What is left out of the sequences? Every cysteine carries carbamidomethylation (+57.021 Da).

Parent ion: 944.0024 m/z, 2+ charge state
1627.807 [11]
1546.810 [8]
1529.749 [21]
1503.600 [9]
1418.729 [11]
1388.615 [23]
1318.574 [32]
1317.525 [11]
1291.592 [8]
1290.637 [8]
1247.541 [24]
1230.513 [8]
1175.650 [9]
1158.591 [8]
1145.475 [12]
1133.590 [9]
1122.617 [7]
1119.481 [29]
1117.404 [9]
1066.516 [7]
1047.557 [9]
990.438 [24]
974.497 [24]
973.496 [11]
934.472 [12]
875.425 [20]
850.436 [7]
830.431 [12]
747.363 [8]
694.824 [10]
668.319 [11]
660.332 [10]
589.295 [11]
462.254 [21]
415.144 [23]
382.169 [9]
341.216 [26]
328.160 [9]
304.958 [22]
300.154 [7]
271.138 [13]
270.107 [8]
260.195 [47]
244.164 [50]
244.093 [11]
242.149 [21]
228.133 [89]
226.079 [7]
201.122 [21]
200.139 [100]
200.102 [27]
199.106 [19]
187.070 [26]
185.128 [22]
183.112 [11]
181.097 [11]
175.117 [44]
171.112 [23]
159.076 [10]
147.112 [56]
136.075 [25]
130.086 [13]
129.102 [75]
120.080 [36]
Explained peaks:
- y1 +K, 147.11
- y2 +I, 260.20
- y4 +SD, 462.25
- y8, 934.47
- y9 +L, 1047.56
- y10 +K, 1175.65
- y12 +QD, 1418.73
- b2 +NI, 228.13
- b3 +I, 341.22
- b14, 1627.81
- y1-H2O, 129.10
- y1-NH3, 130.09
- y13-NH3, 1529.75
- a2, 200.14
Suggested sequence: NIIQQDKLETLESDIK - almost certain, 99%
Modifications: none | Matched intensity: 38% | Bonds covered: 9 of 15 | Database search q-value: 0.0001 | Protein: Phosphatidylinositol 4-phosphate 3-kinase C2 domain-containing subunit alpha (Pik3c2a, Q61194) | Residues: 857-872 | Residues the ladder does not order: N1-I2, Q5-D6, E9-E12, S13-D14

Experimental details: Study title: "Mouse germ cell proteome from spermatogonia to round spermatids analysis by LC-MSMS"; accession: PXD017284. In terms of species, the sample is from Mus musculus. Recorded for this sample: material: male germ cells; fraction: fraction 1. Proteins were proteolysed with trypsin. Measured on Q Exactive HF (HCD).